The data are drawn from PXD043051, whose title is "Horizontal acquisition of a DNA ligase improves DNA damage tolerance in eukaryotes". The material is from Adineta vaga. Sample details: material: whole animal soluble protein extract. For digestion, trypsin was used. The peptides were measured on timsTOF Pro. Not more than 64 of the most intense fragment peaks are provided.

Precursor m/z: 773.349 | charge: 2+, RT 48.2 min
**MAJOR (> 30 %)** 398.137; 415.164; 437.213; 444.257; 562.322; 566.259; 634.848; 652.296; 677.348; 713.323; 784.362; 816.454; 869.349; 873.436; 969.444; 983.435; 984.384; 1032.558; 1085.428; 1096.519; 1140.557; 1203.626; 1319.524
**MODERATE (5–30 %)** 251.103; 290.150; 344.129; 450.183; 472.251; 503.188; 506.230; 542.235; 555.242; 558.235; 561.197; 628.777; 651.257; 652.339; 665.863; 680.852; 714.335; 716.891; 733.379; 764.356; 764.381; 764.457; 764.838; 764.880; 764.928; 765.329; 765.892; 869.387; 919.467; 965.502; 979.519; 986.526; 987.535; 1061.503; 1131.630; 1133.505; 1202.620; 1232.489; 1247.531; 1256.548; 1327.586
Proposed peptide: AFAC[Carbamidomethyl]LNDTDEYVK (0.90)
Modifications: carbamidomethylation on C4 | Molecular formula: C67H100N16O24S | Theoretical neutral mass: 1544.6817 Da | Intensity explained: 16% | Bond coverage: 5 of 12 | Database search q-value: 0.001 | Precursor neutral mass: 1544.683 Da | Termini: one end was not made by the enzyme | Order not fixed by the main ion series: A1-F2, D7-K13
Annotated peaks: b3 (290.150), b4 (450.183), y10^2+ (628.777), precursor-NH3^2+ (764.838), y7 (869.387), y8 (983.435), y9 (1096.519), y10 (1256.548), y11 (1327.586)